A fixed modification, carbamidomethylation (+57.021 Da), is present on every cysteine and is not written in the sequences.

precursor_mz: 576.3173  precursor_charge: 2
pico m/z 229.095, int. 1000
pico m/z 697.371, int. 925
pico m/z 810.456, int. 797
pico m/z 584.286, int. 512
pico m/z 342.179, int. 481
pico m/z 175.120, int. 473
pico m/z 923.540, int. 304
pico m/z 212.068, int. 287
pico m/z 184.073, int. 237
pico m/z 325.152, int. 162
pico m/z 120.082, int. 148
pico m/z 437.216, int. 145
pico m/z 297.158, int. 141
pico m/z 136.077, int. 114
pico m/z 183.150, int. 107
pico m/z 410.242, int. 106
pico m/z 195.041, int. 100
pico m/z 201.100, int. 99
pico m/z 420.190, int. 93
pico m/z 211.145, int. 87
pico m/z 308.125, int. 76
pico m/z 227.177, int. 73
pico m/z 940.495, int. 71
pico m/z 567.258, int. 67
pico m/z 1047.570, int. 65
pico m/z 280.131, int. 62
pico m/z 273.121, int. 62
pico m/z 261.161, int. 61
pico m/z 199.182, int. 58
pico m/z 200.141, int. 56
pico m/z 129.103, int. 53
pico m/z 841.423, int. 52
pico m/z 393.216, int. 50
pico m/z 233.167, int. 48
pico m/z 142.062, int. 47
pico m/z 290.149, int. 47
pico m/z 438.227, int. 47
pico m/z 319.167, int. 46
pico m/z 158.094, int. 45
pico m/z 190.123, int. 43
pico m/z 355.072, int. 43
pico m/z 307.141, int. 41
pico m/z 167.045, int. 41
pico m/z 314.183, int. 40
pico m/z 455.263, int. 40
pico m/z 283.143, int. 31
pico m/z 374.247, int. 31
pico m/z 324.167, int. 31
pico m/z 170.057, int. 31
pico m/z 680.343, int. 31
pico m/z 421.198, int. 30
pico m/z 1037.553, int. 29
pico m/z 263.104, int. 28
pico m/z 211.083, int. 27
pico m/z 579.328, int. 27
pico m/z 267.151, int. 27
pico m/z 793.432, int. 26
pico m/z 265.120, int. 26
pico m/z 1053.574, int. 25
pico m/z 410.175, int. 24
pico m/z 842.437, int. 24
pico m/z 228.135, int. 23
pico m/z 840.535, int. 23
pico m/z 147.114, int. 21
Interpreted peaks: y1 +R (175.120) | y2 +D (290.149) | y3 +F (437.216) | y4 +F (584.286) | y5 +L (697.371) | y6 +L (810.456) | y7 +L (923.540) | b2 +NN (229.095) | b3 +L (342.179) | b4 +L (455.263) | y1-NH3 (158.094) | y2-NH3 (273.121) | y3-NH3 (420.190) | y4-NH3 (567.258) | y5-NH3 (680.343) | y6-NH3 (793.432) | b2-H2O (211.083) | b2-NH3 (212.068) | b3-H2O (324.167) | b3-NH3 (325.152) | a2 (201.100) | a3 (314.183) | internal-LL-CO (199.182) | internal-NL-CO (200.141) | internal-LL (227.177) | internal-NL (228.135) | internal-LF-CO (233.167) | internal-LF (261.161) | internal-FD (263.104) | internal-LLF (374.247) | internal-FFD (410.175) | Imm-F (120.082)
ID: NNLLLFFDR
Estimated confidence: very high
Modified residues: none
Precursor mass error: +5.7 ppm
Observed mass: 1150.620 Da

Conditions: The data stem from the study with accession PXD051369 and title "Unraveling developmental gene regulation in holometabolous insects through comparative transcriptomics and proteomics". Derived from Bombyx mori. Sample details: material: whole animal; time: egg, freshly laid (white); stage: egg. The proteins underwent trypsin digestion. MS/MS on Orbitrap Exploris 480, fragmentation by HCD.